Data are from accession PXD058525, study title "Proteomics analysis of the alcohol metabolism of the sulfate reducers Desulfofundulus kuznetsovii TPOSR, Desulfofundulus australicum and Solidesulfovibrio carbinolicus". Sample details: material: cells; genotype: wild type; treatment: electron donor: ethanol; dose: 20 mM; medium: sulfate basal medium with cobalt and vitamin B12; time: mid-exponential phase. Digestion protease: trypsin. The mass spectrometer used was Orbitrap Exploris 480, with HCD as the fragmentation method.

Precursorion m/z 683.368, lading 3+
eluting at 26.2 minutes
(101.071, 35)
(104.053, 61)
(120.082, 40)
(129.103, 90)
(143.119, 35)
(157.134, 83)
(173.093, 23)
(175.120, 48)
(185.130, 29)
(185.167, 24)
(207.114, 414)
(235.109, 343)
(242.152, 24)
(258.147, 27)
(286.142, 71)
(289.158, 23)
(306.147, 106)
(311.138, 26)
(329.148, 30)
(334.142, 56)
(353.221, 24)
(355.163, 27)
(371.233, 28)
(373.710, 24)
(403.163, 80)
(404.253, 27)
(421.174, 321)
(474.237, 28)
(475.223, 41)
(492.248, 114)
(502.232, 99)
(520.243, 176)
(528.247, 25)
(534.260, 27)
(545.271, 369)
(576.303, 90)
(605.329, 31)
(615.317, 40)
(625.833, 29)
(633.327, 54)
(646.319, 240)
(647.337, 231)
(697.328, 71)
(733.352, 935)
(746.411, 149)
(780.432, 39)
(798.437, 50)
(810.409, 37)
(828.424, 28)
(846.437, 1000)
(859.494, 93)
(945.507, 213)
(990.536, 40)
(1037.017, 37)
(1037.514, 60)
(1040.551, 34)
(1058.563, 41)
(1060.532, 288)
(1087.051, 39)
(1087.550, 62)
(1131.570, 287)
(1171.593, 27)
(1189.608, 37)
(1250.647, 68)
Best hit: EAQVEKIPYMLVAGDKEK (very likely)
Modifications: none
Formula: C91H150N22O29S
Calculated monoisotopic mass: 2047.0660 Da
Matched intensity: 17%
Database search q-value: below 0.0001
Assignments: 647.337 is y6, 746.411 is y7, 859.494 is y8, 129.103 is y1-18, 576.303 is y5, 1250.647 is y11, 104.053 is imm M, 798.437 is b7, 1058.563 is b9, 990.536 is y9, 780.432 is b7-18, 1189.608 is b10, 101.071 is imm Q, 1040.551 is b9-18, 329.148 is b3, 625.833 is y11^2, 1171.593 is b10-18, 404.253 is y3, 258.147 is y2-18, 311.138 is b3-18, 373.710 is y7^2, 173.093 is a2